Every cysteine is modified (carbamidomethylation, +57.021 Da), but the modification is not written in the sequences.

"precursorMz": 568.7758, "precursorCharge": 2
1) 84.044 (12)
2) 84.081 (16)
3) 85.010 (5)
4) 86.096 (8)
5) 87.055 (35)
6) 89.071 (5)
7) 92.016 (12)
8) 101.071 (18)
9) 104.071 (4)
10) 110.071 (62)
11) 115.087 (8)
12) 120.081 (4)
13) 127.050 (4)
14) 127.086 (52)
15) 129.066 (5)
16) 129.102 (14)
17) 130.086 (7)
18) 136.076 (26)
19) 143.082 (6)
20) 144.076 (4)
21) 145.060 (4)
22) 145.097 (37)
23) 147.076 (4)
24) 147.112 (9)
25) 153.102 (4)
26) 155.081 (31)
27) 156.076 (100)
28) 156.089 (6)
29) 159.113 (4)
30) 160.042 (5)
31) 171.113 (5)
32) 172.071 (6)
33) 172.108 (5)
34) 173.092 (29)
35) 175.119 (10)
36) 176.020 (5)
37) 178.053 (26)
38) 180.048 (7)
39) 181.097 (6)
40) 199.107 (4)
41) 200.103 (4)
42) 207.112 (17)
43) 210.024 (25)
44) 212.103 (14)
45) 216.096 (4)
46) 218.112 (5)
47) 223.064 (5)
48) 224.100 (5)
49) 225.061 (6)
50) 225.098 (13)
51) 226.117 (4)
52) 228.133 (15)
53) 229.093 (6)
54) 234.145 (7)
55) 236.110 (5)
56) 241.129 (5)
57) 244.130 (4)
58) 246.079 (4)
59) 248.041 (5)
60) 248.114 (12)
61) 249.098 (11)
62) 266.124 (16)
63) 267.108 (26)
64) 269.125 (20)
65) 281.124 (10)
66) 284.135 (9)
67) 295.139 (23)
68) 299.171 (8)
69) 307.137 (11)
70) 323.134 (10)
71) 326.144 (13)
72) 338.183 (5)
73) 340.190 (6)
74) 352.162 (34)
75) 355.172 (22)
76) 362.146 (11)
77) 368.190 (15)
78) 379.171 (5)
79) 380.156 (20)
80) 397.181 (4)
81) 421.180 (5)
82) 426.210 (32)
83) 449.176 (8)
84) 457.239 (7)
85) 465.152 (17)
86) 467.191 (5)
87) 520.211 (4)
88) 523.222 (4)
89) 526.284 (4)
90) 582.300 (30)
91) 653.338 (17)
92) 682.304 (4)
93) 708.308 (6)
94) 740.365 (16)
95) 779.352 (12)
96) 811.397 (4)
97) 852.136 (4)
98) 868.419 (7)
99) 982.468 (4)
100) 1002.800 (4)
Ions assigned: {"y1 +H": 156.076, "y2 +Q": 284.135, "y3 +A": 355.172, "y4 +A": 426.210, "y6 +GV": 582.300, "y7 +A": 653.338, "y8 +S": 740.365, "y9 +A": 811.397, "y10 +G": 868.419, "y11 +N": 982.468, "b2 +GP": 155.081, "b3 +N": 269.125, "b4 +G": 326.144, "b5 +A": 397.181, "y2-H2O": 266.124, "y2-NH3": 267.108, "b5-H2O": 379.171, "b5-NH3": 380.156, "b6-NH3": 467.191, "a2": 127.086, "a3": 241.129, "int GAS": 216.096, "int AGV": 228.133, "int AGVA": 299.171, "immonium Q-NH3": 84.044, "immonium N": 87.055, "immonium Q": 101.071, "immonium H": 110.071}
Sequences that fit:
* GPNGASAGVAAQH | firm, 99%
Modifications: none; Molecular formula: C46H73N17O17; Calculated mass: 1135.5370 Da; Bond coverage: 10 of 12; Protein match: Pyruvate dehydrogenase E1 component subunit beta, mitochondrial (Pdhb, Q9D051); Position in protein: 146-158; Protein's organism: Mus musculus; Neutral mass: 1135.537 Da; Stretches of unproven order: G1-P2, G8-V9

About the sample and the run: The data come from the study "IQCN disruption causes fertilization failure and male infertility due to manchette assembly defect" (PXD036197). The sample originates from Mus musculus. Sample details: strain: C57BL/6J; material: testis; time: 8 weeks of age; extract: calmodulin immunoprecipitation eluate. The enzyme used for digestion was trypsin. MS instrument: Q Exactive HF. Processing: isotope clusters collapsed and converted to charge 1; other peaks left as measured.